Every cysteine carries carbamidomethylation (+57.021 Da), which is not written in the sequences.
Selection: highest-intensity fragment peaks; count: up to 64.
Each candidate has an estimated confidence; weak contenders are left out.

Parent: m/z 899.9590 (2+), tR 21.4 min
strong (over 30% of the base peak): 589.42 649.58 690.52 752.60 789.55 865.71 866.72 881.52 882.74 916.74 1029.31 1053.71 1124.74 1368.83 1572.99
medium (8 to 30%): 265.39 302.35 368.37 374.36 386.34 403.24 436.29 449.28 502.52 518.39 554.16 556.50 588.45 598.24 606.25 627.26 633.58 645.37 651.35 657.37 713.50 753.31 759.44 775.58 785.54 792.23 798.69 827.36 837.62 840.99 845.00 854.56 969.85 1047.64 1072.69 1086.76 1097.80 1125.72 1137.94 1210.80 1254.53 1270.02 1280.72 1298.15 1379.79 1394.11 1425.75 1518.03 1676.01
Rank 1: LLFGDEAGMLYSVDIR
Match confidence: 0.99
Chemical formula: C81H127N19O25S
Calculated monoisotopic mass: 1797.8971 Da
Backbone bonds with an ion: 10 of 15
Protein: Methylosome protein 50 (A0A8R2AGF2)
Order taken from the database: D5-E6, G8-M9, D14-R16
Ion assignments: 403.24 (y3), 502.52 (y4), 589.42 (y5), 752.60 (y6), 865.71 (y7), 1053.71 (y9), 1124.74 (y10), 1368.83 (y12), 1425.75 (y13), 713.50 (y13^2), 1572.99 (y14), 374.36 (b3), 1047.64 (b10), 1210.80 (b11), 386.34 (y3-NH3), 657.37 (b6-H2O), 785.54 (b8-H2O), 775.58 (a8), 518.39 (a5 or y9-H2O^2), 1125.72 (y10 isotope)

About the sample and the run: This sample is of Bombyx mori origin. Conditions of this sample: strain: BmN4; material: cell lysate; extract: anti-Ago3 immunoprecipitate. Proteins were proteolysed with trypsin. Measured on LTQ Orbitrap Velos (CID). The fragment scans are low resolution (about ±0.5 m/z).